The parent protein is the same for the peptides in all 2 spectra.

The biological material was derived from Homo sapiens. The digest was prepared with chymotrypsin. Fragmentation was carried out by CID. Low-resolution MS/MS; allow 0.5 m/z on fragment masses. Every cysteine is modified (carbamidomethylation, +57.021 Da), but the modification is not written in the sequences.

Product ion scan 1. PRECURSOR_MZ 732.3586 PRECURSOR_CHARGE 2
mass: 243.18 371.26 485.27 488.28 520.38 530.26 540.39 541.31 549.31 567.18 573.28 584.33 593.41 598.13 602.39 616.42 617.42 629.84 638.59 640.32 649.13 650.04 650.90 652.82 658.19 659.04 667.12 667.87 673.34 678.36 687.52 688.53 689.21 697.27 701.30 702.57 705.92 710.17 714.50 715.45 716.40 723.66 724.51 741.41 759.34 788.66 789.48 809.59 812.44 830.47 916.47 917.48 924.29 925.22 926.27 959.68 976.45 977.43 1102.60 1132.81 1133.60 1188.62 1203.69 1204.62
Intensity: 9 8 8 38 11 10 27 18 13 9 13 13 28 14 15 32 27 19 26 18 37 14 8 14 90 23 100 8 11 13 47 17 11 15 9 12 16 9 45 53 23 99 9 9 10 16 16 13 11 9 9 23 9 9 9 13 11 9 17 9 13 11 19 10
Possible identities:
* TSSSGQQTAQRAEL [near certain]
Fragment assignments: 488.28: y4, 520.38: a6, 530.26: b6-H2O, 616.42: y5, 638.59: y12^2, 667.12: b13^2, 687.52: y6, 688.53: y6+i, 723.66: precursor-H2O^2, 759.34: b8-H2O, 788.66: y7, 830.47: b9-H2O, 916.47: y8, 976.45: b10, 1188.62: y11, 1203.69: b12, 1204.62: b12+i

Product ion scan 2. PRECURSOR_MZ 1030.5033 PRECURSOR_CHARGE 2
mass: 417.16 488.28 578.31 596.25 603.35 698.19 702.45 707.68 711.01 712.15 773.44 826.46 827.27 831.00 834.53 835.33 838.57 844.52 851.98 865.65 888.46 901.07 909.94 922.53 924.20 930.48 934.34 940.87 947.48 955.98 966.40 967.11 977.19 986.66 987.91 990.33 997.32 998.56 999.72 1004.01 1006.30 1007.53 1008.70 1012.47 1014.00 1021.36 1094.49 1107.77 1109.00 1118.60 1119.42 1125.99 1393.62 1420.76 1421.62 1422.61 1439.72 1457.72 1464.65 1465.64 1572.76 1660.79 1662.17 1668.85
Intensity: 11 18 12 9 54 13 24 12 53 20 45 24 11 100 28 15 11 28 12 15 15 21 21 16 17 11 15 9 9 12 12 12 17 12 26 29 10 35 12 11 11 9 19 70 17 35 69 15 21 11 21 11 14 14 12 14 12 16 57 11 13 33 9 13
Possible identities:
* LQGTPVAQM(ox)TEDAVDAERL [near certain]
Fragment assignments: 417.16: y3, 488.28: y4, 578.31: b6-H2O, 596.25: b6, 603.35: y5, 702.45: y6, 773.44: y7, 831.00: y15^2, 888.46: y8, 909.94: y17^2, 1021.36: precursor-H2O^2, 1118.60: y10, 1393.62: y12, 1439.72: b14-H2O, 1457.72: b14, 1464.65: y13, 1465.64: y13+i, 1572.76: b15, 1660.79: y15

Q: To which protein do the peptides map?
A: Complement C3 (C3, P01024).